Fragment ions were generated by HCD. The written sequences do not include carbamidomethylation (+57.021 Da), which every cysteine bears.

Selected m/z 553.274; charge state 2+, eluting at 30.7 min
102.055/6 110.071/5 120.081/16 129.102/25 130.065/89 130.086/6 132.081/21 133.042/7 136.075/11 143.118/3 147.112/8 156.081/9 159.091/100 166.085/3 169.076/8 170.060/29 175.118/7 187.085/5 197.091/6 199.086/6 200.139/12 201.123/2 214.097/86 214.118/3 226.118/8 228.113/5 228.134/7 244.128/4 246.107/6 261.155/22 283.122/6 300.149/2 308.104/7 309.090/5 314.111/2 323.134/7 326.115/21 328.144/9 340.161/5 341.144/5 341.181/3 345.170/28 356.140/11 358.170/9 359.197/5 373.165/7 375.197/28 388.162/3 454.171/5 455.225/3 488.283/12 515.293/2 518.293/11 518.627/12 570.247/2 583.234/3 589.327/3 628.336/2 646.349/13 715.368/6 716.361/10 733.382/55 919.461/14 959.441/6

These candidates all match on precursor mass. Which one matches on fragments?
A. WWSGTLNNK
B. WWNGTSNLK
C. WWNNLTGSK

(A)

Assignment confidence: 0.99
Annotated peaks: immonium W (159.091), y7+ (733.382), a2+ (345.170), y3+ (375.197), y1-H2O+ (129.102), y2+ (261.155), y8+ (919.461), y6+ (646.349), y4+ (488.283), y7-NH3+ (716.361), y3-NH3+ (358.170), y1+ (147.112), b2+ (373.165), int SGT (246.107), y1-NH3+ (130.086), b8+ (959.441), y7-H2O+ (715.368), y2-NH3+ (244.128), y5+ (589.327), y6-H2O+ (628.336)